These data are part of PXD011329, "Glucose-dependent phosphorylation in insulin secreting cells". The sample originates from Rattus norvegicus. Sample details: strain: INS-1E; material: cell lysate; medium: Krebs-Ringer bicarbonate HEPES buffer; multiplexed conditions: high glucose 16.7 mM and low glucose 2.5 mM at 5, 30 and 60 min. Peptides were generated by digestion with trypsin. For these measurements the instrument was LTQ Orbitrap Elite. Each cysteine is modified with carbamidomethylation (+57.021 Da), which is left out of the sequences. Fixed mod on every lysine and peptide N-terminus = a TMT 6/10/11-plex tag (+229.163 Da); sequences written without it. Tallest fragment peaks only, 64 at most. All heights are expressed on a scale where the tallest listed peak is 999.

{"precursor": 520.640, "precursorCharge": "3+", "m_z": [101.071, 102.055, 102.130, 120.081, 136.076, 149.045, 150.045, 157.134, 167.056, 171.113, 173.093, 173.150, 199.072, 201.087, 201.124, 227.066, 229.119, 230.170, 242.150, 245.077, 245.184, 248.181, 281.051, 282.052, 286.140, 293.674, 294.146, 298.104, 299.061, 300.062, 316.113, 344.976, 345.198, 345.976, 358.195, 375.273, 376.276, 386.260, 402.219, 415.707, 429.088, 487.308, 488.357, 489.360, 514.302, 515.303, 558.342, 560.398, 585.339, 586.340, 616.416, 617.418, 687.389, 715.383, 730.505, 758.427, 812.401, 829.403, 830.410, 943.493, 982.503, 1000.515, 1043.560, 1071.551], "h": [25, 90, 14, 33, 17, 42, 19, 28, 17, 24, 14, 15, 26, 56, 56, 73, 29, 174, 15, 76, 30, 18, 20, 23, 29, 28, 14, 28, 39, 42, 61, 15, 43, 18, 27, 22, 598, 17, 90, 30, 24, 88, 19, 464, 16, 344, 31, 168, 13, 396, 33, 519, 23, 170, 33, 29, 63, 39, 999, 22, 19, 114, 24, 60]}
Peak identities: y1 +K 376.276, y2 +L 489.360, y2²⁺ 245.184, y3 +A 560.398, y4 +G 617.418, y5 +L 730.505, b1 +D 345.198, b2 +G 402.219, b3 +L 515.303, b4 +A 586.340, b5 +E 715.383, b6 +D 830.410, b7 +L 943.493, b8 +G 1000.515, b9 +A 1071.551, y8-H2O²⁺ 514.302, b6-H2O 812.401, b8-H2O 982.503, a3 487.308, a4 558.342, a5 687.389, a9 1043.560, internal GL 171.113, internal AE-CO 173.093, internal AE 201.087, internal DL-CO 201.124, internal ED-H2O 227.066, internal DL 229.119, internal GLA 242.150, internal ED 245.077, internal DLG 286.140, internal AED-H2O 298.104, internal AED 316.113, Imm-E 102.055, whole tag 230.170
Call: DGLAEDLGALK 0.99
PTMs: only the fixed ones
Formula: C63[13C]8H120N14[15N]2O22
Bonds covered: 10 of 10
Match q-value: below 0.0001
Observed mass: 1558.898 Da
Stretches of unproven order: none